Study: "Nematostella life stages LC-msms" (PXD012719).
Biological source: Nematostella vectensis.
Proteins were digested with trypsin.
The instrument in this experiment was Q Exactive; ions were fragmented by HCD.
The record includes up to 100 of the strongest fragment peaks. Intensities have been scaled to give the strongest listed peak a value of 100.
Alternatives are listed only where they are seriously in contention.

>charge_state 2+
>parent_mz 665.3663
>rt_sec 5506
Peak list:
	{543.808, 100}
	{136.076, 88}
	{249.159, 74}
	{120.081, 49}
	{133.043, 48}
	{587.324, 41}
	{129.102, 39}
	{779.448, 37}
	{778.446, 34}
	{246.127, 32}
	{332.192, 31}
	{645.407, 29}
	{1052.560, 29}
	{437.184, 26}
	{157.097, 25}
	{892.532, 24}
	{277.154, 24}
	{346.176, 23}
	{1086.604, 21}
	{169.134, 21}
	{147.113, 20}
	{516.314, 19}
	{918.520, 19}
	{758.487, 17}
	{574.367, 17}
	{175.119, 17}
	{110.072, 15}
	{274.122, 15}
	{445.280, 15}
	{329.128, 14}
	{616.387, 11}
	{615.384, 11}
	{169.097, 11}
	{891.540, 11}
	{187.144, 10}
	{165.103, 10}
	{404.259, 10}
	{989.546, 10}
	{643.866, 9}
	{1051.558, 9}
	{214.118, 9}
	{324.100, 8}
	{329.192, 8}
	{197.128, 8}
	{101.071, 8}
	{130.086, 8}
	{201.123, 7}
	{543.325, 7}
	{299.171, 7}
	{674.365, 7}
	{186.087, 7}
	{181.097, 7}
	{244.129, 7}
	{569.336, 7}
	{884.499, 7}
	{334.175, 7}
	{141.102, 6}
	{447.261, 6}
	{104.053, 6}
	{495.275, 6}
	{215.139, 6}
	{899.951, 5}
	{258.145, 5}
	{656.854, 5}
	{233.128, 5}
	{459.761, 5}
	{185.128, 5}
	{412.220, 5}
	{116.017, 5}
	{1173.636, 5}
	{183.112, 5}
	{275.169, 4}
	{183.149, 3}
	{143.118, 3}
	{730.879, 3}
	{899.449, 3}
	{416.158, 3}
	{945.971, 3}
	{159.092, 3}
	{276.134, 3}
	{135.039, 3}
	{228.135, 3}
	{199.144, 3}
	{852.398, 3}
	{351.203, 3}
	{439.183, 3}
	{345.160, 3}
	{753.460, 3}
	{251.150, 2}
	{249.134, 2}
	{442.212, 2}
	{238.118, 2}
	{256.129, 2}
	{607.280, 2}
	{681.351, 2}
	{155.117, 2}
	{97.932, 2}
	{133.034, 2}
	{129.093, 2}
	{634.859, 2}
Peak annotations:
- y1 +R, 175.119
- y3 +TK, 404.259
- y5 +GI, 574.367
- y6 +A, 645.407
- y7 +L, 758.487
- y8 +C[Carbamidomethyl], 918.520
- y8++, 459.761
- y9 +A, 989.546
- y9++, 495.275
- y10 +P, 1086.604
- y10++, 543.808
- y11 +S, 1173.636
- y11++, 587.324
- b1 +[Carbamyl]-L, 157.097
- b2 +S, 244.129
- b4 +PA, 412.220
- a1, 129.102
- prec-NH3++, 656.854
- int SPA-H2O, 238.118
- int SPA, 256.129
- int PAC[Carbamidomethyl], 329.128
- int AC[Carbamidomethyl]L, 345.160
- int SPAC[Carbamidomethyl], 416.158
- int PAC[Carbamidomethyl]L, 442.212
- imm(C(cam)), 133.043
Possible identities:
#1 [Carbamyl]-LSPAC[Carbamidomethyl]LAGITKR: strong, 85%
#2 something else: very weak, 15%
Mods: carbamylation on the N-terminus and carbamidomethylation on C5
Precursor mass error: -4.1 ppm
Intensity explained: 34%
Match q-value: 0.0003
Order not fixed by the main ion series: G8-I9, T10-K11